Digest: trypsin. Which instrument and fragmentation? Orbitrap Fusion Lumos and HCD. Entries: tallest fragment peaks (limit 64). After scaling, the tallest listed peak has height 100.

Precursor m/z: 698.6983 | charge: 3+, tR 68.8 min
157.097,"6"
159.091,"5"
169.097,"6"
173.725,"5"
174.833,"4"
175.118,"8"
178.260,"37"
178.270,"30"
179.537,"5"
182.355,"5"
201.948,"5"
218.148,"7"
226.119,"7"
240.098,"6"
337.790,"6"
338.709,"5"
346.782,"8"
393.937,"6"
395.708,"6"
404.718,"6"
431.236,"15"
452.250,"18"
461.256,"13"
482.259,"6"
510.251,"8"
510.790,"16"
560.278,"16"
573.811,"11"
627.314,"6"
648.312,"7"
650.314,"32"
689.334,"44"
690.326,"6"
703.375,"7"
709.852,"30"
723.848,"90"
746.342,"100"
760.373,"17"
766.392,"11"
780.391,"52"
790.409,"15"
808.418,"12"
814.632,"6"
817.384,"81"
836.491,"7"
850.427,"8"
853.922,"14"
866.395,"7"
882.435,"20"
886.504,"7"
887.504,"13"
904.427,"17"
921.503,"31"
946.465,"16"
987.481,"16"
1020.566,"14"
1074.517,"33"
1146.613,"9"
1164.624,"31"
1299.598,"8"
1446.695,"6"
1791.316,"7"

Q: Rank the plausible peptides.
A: SPPPSGIATLVSGIAGEEQQR
Chance of being right: 99%

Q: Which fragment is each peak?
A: 175.118 y1 +R; 431.236 y3 +QQ; 560.278 y4 +E; 746.342 y6 +GE; 817.384 y7 +A; 987.481 y9 +GI; 1074.517 y10 +S; 808.418 b9; 921.503 b10 +L; 1020.566 b11 +V; 1164.624 b13 +SG; 790.409 b9-H2O; 1146.613 b13-H2O; 157.097 a2; 452.250 int(PPSGI)
Likely also present: SGAFGHLFRPDNFIFGQSGAGNNWAK/4 at m/z 699.59, with 218.148 y2; 689.334 y6; 760.373 y7; 904.427 y9; 1446.695 b13